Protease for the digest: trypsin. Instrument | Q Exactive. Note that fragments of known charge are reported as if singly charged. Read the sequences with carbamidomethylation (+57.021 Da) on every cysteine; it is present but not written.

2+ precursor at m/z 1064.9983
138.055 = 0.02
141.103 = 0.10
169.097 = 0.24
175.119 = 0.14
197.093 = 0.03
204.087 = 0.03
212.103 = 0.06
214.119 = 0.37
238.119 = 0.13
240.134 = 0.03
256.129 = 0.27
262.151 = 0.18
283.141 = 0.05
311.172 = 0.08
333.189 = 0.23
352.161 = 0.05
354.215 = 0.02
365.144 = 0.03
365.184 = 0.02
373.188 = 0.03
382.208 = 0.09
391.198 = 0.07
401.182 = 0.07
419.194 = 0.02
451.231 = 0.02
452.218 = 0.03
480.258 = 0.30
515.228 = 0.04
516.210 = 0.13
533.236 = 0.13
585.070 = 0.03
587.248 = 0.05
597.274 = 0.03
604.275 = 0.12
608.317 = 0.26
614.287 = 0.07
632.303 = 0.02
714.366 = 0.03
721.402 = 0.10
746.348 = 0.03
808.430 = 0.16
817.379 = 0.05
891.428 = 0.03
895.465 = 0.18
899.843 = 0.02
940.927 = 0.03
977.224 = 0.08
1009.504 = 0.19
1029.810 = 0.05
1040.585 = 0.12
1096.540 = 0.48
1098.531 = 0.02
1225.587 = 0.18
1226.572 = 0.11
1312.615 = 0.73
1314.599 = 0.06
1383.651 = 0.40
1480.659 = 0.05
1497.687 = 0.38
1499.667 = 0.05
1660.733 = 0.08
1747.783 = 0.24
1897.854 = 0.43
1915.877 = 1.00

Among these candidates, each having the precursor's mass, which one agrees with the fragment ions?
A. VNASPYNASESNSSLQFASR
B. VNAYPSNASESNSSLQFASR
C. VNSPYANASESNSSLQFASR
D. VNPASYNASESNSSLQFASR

D, that is, VNPASYNASESNSSLQFASR. Matched b and y ions by option: 20 for A, 19 for B, 19 for C and 22 for D.

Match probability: 0.99
What each peak is: y1 175.119, y2 262.151, y3 333.189, y4 480.258, y5 608.317, y6 721.402, y7 808.430, y8 895.465, y9 1009.504, y10 1096.540, y11 1225.587, y12 1312.615, y13 1383.651, y14 1497.687, y16 1747.783, y18 1915.877, b2 214.119, b3 311.172, b4 382.208, b6 632.303, b7 746.348, b8 817.379, y14-NH3 1480.659, y18-H2O 1897.854, b2-NH3 197.093, b4-NH3 365.184, b5-H2O 451.231, b5-NH3 452.218, b6-H2O 614.287, a4 354.215, int(PA-CO) 141.103, int(PA) 169.097, int(NP) 212.103, int(PAS-H2O) 238.119, int(PAS) 256.129, int(NPA) 283.141, int(SYN) 365.144, int(PASY) 419.194, int(PASYN) 533.236, int(PASYNA) 604.275